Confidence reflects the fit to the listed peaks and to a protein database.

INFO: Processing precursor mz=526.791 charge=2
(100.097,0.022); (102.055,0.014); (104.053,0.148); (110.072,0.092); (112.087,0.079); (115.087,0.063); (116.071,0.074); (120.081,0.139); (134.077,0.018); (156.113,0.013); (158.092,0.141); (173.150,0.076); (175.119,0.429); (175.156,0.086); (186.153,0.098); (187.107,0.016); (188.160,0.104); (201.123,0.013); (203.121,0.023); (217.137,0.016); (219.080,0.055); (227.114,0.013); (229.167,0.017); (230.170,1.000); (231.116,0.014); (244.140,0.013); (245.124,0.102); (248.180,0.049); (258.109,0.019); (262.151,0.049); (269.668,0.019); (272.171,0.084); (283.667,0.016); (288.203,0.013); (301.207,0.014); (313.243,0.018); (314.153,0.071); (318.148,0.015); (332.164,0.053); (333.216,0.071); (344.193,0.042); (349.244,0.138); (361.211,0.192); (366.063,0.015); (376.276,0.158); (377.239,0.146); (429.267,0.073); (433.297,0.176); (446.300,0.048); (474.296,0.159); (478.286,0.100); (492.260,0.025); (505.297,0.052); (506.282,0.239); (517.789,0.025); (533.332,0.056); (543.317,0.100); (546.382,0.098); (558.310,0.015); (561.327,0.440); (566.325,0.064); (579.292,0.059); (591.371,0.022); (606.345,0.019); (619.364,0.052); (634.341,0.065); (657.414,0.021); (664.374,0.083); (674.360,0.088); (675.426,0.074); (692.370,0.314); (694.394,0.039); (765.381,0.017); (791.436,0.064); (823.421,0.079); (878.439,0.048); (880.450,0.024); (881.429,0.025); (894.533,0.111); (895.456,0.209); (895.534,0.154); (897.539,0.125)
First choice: (tmt)-MLSMVSR (98%)
Modifications: a TMT 6/10/11-plex tag on the N-terminus; Share of listed intensity explained: 52%; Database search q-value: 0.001; Protein: Cytochrome c oxidase subunit NDUFA4 (ndufa4a, Q7ZTT8); Position in protein: 1-7; Species: Danio rerio; Precursor neutral mass: 1051.567 Da
Peak identities: 104.053: imm M; 112.087: imm R-NH3; 158.092: y1-NH3; 175.119: y1; 230.170: tag ion; 244.140: y2-H2O; 245.124: y2-NH3; 262.151: y2; 314.153: int LSM-H2O; 318.148: int SMV; 332.164: int LSM; 333.216: a1; 344.193: y3-NH3; 361.211: b1; 446.300: a2; 474.296: b2; 492.260: y4; 517.789: parent-H2O²⁺; 533.332: a3; 543.317: b3-H2O; 561.327: b3; 579.292: y5; 664.374: a4; 674.360: b4-H2O; 692.370: b4; 791.436: b5

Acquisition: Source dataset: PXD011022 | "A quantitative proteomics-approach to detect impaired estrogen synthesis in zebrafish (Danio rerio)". The specimen is from Danio rerio. Sample details: material: testis; time: 21 days exposure. Proteins were digested with trypsin. MS instrument: Q Exactive.